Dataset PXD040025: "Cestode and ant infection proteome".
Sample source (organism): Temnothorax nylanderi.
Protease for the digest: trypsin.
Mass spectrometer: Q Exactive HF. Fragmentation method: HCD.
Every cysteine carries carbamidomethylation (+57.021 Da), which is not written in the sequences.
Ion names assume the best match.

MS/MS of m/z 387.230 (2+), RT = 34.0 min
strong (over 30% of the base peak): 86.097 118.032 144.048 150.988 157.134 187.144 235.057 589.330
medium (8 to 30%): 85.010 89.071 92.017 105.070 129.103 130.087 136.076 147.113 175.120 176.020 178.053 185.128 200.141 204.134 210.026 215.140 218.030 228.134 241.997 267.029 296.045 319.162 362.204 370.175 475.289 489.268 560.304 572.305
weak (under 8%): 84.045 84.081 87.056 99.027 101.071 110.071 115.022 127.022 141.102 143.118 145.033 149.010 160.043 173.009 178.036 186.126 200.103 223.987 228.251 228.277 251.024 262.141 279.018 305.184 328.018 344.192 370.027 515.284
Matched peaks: 147.113: y1, 204.134: y2, 305.184: y3, 362.204: y4, 475.289: y5, 589.330: y6, 185.128: b2, 129.103: y1-H2O, 130.087: y1-NH3, 186.126: y2-H2O, 344.192: y4-H2O, 572.305: y6-NH3, 157.134: a2, 84.081: imm. K-NH3, 86.097: imm. L/I, 87.056: imm. N
Sequences that fit:
1) AINLGTGK (confidence 0.99)
Intensity explained: 34% | Bond coverage: 6 of 7 | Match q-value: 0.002 | Order not shown by the fragments: A1-I2